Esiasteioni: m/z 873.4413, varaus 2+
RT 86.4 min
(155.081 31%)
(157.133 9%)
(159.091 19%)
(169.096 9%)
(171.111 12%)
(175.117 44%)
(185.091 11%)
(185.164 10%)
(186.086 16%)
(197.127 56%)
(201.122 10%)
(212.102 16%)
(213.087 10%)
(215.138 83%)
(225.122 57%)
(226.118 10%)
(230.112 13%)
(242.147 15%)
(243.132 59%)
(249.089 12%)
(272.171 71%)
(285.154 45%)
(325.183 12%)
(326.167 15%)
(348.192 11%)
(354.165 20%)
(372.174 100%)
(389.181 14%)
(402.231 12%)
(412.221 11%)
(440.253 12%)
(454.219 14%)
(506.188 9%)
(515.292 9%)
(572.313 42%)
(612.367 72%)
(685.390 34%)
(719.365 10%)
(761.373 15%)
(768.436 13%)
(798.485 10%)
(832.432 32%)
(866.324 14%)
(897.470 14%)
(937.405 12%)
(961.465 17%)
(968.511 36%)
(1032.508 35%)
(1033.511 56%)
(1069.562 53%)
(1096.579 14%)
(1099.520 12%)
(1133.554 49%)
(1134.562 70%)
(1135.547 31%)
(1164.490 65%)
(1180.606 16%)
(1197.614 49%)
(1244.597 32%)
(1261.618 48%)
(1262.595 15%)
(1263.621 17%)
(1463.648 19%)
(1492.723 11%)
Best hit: ELEIQTAELM(ox)GGSVPR (98%)
PTMs: oxidation on M10
Chemical formula: C73H124N20O27S
Precursor mass error: +0.9 ppm
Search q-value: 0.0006
Observed mass: 1744.868 Da
Stretches of unproven order: E1-L2, L9-M10, G12-V14
Ions assigned: y1 +R 175.117, y2 +P 272.171, y5 +GSV 515.292, y6 +G 572.313, y8 +LM(ox) 832.432, y9 +E 961.465, y10 +A 1032.508, y11 +T 1133.554, y12 +Q 1261.618, b2 +EL 243.132, b3 +E 372.174, y4-H2O 440.253, y8-CH4SO 768.436, y9-CH4SO 897.470, y10-CH4SO 968.511, y11-CH4SO 1069.562, y12-CH4SO 1197.614, y12-NH3 1244.597, b2-H2O 225.122, b3-H2O 354.165, a2 215.138, int(VP) 197.127, int(QT-H2O) 212.102, int(QT) 230.112, int(IQ) 242.147

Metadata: Peptides were generated by digestion with trypsin. MS instrument: Q Exactive | fragmentation: HCD.